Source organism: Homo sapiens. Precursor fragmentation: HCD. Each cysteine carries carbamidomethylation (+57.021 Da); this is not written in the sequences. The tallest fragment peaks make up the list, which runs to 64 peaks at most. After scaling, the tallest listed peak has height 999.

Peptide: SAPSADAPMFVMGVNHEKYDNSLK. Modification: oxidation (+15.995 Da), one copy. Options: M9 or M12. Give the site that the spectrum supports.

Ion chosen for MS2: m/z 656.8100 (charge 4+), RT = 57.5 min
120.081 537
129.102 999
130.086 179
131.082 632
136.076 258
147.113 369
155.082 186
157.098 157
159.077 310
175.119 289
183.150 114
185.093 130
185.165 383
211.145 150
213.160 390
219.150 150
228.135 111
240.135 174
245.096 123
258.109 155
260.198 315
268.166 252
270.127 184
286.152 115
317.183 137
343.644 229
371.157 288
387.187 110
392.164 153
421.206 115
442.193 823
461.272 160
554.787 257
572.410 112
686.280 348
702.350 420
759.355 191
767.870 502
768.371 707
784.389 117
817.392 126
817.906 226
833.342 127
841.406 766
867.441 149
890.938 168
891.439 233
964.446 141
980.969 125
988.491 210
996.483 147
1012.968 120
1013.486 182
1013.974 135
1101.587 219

y13^2 at 767.870 and y15^2 at 890.938 can be explained by M9 but not by M12. It sits on M9: SAPSADAPM(ox)FVMGVNHEKYDNSLK.

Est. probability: 99%
Fragment assignments: 120.08 [immonium F], 129.10 [y1-H2O], 130.09 [y1-NH3], 131.08 [a2], 136.08 [immonium Y], 147.11 [y1], 159.08 [b2], 228.14 [a3], 258.11 [int(ADA)], 260.20 [y2], 371.16 [int(PSAD)], 392.16 [int(PM(ox)F)], 421.21 [int(EKY)], 442.19 [int(PSADA)], 461.27 [y4], 702.35 [y12^2], 759.36 [y13-NH3^2], 767.87 [y13^2], 768.37 [y13^2 isotope], 890.94 [y15^2], 891.44 [y15^2 isotope], 964.45 [y16^2]